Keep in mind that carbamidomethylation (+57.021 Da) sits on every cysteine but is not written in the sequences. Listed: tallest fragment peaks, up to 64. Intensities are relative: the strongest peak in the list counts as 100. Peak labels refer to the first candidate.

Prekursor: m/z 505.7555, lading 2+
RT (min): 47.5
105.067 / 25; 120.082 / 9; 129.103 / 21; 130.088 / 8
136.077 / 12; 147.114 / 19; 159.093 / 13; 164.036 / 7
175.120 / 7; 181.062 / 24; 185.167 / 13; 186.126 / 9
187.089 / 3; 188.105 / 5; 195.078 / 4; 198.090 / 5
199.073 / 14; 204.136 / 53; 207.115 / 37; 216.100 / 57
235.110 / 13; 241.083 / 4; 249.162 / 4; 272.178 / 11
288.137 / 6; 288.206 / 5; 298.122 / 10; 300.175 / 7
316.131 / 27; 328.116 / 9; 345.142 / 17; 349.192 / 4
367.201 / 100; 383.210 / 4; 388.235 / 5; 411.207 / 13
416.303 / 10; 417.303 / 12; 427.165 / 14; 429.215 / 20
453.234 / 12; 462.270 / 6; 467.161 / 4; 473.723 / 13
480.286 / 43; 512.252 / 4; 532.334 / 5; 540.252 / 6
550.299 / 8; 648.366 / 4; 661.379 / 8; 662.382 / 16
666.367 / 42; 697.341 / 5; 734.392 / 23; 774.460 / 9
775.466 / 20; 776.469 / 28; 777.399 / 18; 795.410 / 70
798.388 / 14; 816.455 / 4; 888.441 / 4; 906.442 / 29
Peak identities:
m/z 147.114: y1 +K
m/z 204.136: y2 +G
m/z 367.201: y3 +Y
m/z 480.286: y4 +L
m/z 666.367: y5 +W
m/z 795.410: y6 +E
m/z 216.100: b2 +SQ
m/z 345.142: b3 +E
m/z 129.103: y1-H2O
m/z 130.088: y1-NH3
m/z 186.126: y2-H2O
m/z 349.192: y3-H2O
m/z 777.399: y6-H2O
m/z 906.442: y7-NH3
m/z 453.234: y7-H2O 2+
m/z 198.090: b2-H2O
m/z 199.073: b2-NH3
m/z 328.116: b3-NH3
m/z 188.105: a2
m/z 272.178: int WL-CO
m/z 288.137: int EW-CO
m/z 298.122: int EW-H2O
m/z 300.175: int WL
m/z 316.131: int EW
m/z 411.207: int EWL-H2O
m/z 429.215: int EWL
m/z 136.077: Y immonium
m/z 159.093: W immonium
Peptide: SQEWLYGK [99%]
Modifications: none; Calculated mass: 1009.4869 Da; Matched intensity: 63%; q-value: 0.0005; Neutral mass: 1009.496 Da; Residues the ladder does not order: S1-Q2

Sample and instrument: Proteins were cut into peptides with trypsin. Instrument = Orbitrap Fusion Lumos; fragmentation = HCD.